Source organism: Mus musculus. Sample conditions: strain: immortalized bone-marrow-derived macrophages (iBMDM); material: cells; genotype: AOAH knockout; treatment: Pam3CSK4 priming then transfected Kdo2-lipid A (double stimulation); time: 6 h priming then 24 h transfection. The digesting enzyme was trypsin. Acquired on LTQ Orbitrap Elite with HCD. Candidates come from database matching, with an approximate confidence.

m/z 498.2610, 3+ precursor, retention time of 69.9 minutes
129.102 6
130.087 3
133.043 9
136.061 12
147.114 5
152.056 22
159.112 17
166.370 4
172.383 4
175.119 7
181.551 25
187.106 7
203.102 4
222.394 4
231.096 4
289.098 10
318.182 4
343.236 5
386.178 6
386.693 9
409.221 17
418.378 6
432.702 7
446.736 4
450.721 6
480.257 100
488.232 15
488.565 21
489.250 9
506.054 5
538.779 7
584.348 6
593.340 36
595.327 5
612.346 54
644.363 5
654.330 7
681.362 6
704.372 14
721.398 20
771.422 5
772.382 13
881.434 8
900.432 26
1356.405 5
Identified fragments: y1+ +R = 175.119, y3+ +YA = 409.221, y4+ +A = 480.257, y5+ +I = 593.340, y6+ +Q = 721.398, y7+ +C[Carbamidomethyl] = 881.434, b3+ +NRD = 386.178, b5+ +II = 612.346, b6+ +C[Carbamidomethyl] = 772.382, b6++ = 386.693, b7+ +Q = 900.432, b7++ = 450.721, y6-NH3+ = 704.372, y7-NH3++ = 432.702, y8-NH3++ = 489.250, a5+ = 584.348, int C[Carbamidomethyl]Q = 289.098, immonium C(cam) = 133.043
Match: NRDIIC[Carbamidomethyl]QIAYAR
Est. probability: 99%
Formula: C63H105N21O19S
Calculated monoisotopic mass: 1491.7616 Da
Backbone bonds with an ion: 7 of 11
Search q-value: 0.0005
Protein match: Large ribosomal subunit protein uL18 (Rpl5, P47962)
Neutral mass: 1491.761 Da
Cleavage: one end was not made by the enzyme
Order not fixed by the main ion series: N1-D3, Y10-A11